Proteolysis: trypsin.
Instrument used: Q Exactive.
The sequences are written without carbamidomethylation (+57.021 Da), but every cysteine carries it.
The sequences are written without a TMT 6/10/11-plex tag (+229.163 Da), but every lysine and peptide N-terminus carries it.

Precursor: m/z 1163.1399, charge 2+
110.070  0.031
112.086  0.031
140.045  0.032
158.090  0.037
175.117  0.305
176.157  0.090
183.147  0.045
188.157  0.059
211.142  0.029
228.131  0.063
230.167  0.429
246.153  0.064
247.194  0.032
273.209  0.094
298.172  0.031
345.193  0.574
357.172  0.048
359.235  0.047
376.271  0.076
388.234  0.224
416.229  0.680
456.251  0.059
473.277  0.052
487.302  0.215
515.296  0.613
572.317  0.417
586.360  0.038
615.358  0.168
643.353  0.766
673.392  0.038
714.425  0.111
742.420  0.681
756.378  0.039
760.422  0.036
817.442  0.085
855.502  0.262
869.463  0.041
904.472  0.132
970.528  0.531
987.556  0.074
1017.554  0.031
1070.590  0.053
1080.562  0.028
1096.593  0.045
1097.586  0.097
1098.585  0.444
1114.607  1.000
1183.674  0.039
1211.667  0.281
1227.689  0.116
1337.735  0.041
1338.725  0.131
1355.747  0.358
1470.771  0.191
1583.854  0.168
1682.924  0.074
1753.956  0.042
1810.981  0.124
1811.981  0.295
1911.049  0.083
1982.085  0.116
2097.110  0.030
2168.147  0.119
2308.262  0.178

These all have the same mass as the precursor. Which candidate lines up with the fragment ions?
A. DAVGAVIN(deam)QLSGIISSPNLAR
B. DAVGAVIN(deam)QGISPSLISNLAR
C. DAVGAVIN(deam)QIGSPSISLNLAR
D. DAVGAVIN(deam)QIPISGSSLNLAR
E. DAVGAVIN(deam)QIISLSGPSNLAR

Candidate D: DAVGAVIN(deam)QIPISGSSLNLAR.

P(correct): 0.99
Fragment matches:
y11 1114.607
b5 643.353
b6 742.420
b2 416.229
b3 515.296
b1 345.193
b8 970.528
b9 1098.585
intact tag 230.167
b4 572.317
y13 1355.747
y1 175.117
b10 1211.667
b7 855.502
a2 388.234
a3 487.302
y14 1470.771
y15 1583.854
a5 615.358
y9 904.472
y13-NH3 1338.725
y18 1810.981
y12 1227.689
a6 714.425
y11-NH3 1097.586
y8 817.442
y16 1682.924
y2 246.153
internal-LN 228.131
y4-NH3 456.251
a9 1070.590
y4 473.277
internal-IN(deam)Q 357.172
y3 359.235
y11-H2O 1096.593
internal-IP-CO 183.147
y17 1753.956
y13-H2O 1337.735
a10 1183.674
y6 673.392
y5 586.360
y1-NH3 158.090
y7 760.422
internal-PIS 298.172
R-NH3 immonium 112.086
y10 1017.554
internal-IP 211.142